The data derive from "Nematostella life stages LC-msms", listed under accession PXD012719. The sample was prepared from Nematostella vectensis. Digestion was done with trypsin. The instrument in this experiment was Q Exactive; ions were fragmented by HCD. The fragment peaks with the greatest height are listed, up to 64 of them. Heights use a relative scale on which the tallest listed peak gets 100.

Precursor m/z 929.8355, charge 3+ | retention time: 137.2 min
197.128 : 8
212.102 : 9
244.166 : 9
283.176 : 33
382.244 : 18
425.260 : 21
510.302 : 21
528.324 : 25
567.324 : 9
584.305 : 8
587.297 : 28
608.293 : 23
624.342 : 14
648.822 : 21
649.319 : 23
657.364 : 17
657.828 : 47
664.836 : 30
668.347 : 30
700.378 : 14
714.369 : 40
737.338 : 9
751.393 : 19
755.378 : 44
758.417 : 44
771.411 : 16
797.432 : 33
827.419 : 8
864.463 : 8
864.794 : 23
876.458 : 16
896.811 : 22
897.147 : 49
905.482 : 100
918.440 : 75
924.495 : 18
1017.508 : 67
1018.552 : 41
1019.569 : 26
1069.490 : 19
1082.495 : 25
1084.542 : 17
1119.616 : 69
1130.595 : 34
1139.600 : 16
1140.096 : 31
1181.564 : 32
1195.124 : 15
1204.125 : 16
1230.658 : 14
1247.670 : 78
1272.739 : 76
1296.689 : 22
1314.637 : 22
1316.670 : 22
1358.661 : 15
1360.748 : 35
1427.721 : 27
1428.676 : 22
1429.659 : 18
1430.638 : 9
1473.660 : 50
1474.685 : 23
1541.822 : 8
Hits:
1. VPK(cam)QGPC(cam)FLTELIQTIFTEQRPK (0.85)
2. something unlisted (0.15)
Molecular formula: C126H203N33O36S; Matched intensity: 54%; Cleavages seen: 16 of 22; Source protein: Vitellogenin (NEMVEDRAFT_v1g205229, A7S177); Stretches of unproven order: P6-L9, T10-E11, Q20-R21, P22-K23
Assigned peaks: y2 244.166, y4 528.324, y5 657.364, y6 758.417, y7 905.482, y8 1018.552, y9 1119.616, y10 1247.670, y10²⁺ 624.342, y11 1360.748, y19²⁺ 1139.600, y21³⁺ 864.463, y22³⁺ 896.811, b2 197.128, b3 382.244, b4 510.302, b5 567.324, b9 1084.542, b11 1314.637, b11²⁺ 657.828, b12 1427.721, b12²⁺ 714.369, b19²⁺ 1130.595, y10-NH3 1230.658, y20-NH3²⁺ 1195.124, b10-H2O²⁺ 584.305, b11-H2O²⁺ 648.822, b11-NH3²⁺ 649.319, b15-H2O²⁺ 876.458, int PK(cam) 283.176, y21³⁺ M+1 864.794, y22³⁺ M+1 897.147, y19²⁺ M+1 1140.096